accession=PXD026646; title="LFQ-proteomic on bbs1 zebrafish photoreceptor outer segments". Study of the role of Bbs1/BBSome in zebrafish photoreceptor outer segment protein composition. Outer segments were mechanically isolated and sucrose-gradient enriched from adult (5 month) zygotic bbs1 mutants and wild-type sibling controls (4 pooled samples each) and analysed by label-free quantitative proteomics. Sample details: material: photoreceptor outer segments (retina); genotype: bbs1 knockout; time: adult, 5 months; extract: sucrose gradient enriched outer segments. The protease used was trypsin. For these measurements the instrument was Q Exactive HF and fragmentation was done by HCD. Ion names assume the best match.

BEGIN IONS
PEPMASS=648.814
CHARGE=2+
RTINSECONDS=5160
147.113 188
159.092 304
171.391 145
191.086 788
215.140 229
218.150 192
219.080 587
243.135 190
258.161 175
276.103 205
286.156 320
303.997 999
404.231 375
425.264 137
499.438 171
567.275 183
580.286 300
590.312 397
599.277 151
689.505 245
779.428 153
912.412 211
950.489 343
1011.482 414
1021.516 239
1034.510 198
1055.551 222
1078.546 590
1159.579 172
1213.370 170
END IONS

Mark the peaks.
{"y1+": 147.113, "imm. W": 159.092, "a2+": 191.086, "y2+": 218.150, "b2+": 219.080, "int(VW-CO)": 258.161, "b3+": 276.103, "int(VW)": 286.156, "y3+": 404.231, "y4+": 590.312, "y7+": 950.489, "y8+": 1021.516, "y9+": 1078.546}

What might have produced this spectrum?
{"M(+15.99)AGAFNVWWAK": "99%"}

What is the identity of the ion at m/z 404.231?
It is y3+ at m/z 404.231: the last 3 residues (WAK), charge 1+.

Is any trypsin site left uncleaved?
None.

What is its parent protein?
6.8 kDa mitochondrial proteolipid-like (atp5mj, B3DFK4), residues 1 to 11.

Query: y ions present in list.
y1, y2, y3, y4, y7, y8 and y9.